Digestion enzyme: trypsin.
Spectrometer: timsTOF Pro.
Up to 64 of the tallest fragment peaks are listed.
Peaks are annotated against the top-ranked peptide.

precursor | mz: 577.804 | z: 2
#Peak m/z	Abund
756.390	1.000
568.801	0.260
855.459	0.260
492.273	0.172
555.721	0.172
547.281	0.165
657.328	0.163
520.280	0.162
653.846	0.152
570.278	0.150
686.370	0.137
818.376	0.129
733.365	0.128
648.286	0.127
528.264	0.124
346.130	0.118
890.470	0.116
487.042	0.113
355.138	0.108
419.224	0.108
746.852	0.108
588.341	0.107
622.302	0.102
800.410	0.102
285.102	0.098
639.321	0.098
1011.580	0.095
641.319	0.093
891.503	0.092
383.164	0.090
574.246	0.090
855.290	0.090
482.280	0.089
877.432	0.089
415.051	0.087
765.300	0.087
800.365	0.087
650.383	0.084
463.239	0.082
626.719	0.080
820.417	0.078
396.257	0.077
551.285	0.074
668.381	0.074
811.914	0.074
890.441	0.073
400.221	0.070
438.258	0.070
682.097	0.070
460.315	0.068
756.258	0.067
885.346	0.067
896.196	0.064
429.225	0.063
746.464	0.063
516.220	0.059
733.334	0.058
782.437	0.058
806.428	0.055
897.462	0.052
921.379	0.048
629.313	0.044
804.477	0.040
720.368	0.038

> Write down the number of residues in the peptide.
It contains 11 residues.

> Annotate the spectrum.
y(4): 419.224
y(5): 520.280
precursor-H2O++: 568.801
y(6)-H2O: 639.321
y(6): 657.328
y(7): 756.390
y(8): 855.459

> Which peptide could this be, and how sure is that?
- EGLVVHTNTGK, probability 99%

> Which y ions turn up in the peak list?
y4, y5, y6, y7 and y8.

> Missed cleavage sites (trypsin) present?
There are none.

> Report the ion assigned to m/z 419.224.
The m/z 419.224 peak is y(4), meaning the last 4 residues (NTGK), charge 1+.